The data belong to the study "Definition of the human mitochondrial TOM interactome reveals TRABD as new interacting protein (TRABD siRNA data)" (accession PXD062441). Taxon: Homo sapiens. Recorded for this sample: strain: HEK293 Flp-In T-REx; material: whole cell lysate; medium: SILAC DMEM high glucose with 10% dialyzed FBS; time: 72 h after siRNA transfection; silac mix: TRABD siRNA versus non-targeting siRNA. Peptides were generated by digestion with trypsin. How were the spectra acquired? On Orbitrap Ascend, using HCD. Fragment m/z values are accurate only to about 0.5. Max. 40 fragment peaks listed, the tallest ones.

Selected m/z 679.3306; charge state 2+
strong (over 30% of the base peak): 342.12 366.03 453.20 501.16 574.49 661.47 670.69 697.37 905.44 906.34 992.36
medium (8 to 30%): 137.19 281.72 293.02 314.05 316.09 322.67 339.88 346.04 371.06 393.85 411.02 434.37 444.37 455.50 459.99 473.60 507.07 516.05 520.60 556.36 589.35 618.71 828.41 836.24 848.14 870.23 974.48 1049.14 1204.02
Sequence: K[+8.0142]R[+10.0083]NEDEDSPNK[+8.0142]
Match confidence: 60%
Neutral mass: 1356.647 Da
Labelled peaks: 366.03 y3 | 453.20 y4 | 697.37 y6 | 661.47 b5 | 905.44 b7 | 992.36 b8 | 137.19 y1-H2O | 974.48 b8-H2O | 670.69 parent-H2O^2 | 906.34 b7+i